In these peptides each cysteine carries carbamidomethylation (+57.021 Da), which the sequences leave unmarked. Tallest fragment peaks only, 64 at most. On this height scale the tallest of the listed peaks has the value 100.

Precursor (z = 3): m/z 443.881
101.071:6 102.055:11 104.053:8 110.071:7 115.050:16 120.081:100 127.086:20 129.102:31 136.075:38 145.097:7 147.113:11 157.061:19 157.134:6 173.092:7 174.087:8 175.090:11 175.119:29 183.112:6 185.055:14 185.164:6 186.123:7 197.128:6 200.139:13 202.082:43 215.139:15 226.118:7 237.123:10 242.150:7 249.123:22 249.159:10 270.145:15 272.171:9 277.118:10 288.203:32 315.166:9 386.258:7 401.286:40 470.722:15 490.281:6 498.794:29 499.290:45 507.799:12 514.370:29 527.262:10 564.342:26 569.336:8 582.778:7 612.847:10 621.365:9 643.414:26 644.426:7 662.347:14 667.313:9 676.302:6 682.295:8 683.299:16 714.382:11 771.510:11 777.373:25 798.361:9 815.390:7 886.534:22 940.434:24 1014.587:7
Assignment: FEIYDTEREK (highly likely, 85%)
Theoretical neutral mass: 1328.6248 Da; Explained intensity: 31%; Backbone bonds with an ion: 5 of 9; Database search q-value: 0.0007; Cleavage: one end was not made by the enzyme; Order taken from the database: F1-E2, T6-E9
Peak identities:
101.071 6 none
102.055 11 immonium E
104.053 8 none
110.071 7 none
115.050 16 none
120.081 100 immonium F
127.086 20 none
129.102 31 y1-H2O
136.075 38 immonium Y
145.097 7 none
147.113 11 y1
157.061 19 none
157.134 6 none
173.092 7 none
174.087 8 none
175.090 11 none
175.119 29 none
183.112 6 none
185.055 14 none
185.164 6 none
186.123 7 none
197.128 6 none
200.139 13 none
202.082 43 none
215.139 15 none
226.118 7 none
237.123 10 none
242.150 7 none
249.123 22 a2
249.159 10 none
270.145 15 none
272.171 9 none
277.118 10 b2
288.203 32 none
315.166 9 none
386.258 7 none
401.286 40 none
470.722 15 y7^2+
490.281 6 none
498.794 29 none
499.290 45 none
507.799 12 none
514.370 29 none
527.262 10 y8^2+
564.342 26 none
569.336 8 none
582.778 7 y9-H2O^2+
612.847 10 none
621.365 9 none
643.414 26 none
644.426 7 none
662.347 14 y5
667.313 9 none
676.302 6 none
682.295 8 none
683.299 16 none
714.382 11 none
771.510 11 none
777.373 25 y6
798.361 9 none
815.390 7 none
886.534 22 none
940.434 24 y7
1014.587 7 none

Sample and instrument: The digesting enzyme was trypsin. The instrument in this experiment was Orbitrap Exploris 480; ions were fragmented by HCD.